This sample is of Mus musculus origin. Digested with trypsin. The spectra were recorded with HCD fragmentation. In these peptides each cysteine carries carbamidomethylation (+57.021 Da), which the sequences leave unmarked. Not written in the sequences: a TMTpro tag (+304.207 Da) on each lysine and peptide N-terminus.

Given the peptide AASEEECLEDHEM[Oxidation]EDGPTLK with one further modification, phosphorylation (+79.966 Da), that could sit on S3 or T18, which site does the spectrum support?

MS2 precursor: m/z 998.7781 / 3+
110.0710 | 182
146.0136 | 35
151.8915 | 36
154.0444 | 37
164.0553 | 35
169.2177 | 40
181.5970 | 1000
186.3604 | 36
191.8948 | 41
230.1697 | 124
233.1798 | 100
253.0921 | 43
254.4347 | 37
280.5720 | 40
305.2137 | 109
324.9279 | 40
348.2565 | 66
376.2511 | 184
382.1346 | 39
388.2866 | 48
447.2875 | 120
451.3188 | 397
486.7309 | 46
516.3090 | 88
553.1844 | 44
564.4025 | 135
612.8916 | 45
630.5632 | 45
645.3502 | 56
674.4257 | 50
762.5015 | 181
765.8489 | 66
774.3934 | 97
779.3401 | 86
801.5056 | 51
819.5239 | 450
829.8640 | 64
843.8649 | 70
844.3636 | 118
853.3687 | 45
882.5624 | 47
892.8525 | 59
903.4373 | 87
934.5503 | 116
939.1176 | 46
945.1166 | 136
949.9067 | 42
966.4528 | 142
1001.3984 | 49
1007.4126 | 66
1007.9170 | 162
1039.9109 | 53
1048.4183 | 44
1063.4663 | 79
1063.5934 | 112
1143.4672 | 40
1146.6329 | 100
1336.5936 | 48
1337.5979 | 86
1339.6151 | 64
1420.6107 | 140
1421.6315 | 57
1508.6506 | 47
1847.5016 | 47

Localized to S3: AAS[Phospho]EEECLEDHEM[Oxidation]EDGPTLK. Judged by y4 at 762.5015, y5 at 819.5239 and y6 at 934.5503, the fit is to S3 and not to T18.

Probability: 99%
Assignments: 451.32 (y1) | 564.40 (y2) | 762.50 (y4) | 819.52 (y5) | 934.55 (y6) | 1063.59 (y7) | 376.25 (b1) | 447.29 (b2) | 892.85 (b12++) | 801.51 (y5-H2O) | 1146.63 (y8-CH4SO) | 516.31 (b3-H3PO4) | 645.35 (b4-H3PO4) | 774.39 (b5-H3PO4) | 903.44 (b6-H3PO4) | 1063.47 (b7-H3PO4) | 1420.61 (b10-H3PO4) | 779.34 (b11-H3PO4++) | 843.86 (b12-H3PO4++) | 348.26 (a1) | 253.09 (int. DH) | 382.13 (int. EDH) | 110.07 (immonium H) | 305.21 (intact tag) | 844.36 (b12-H3PO4++ 13C)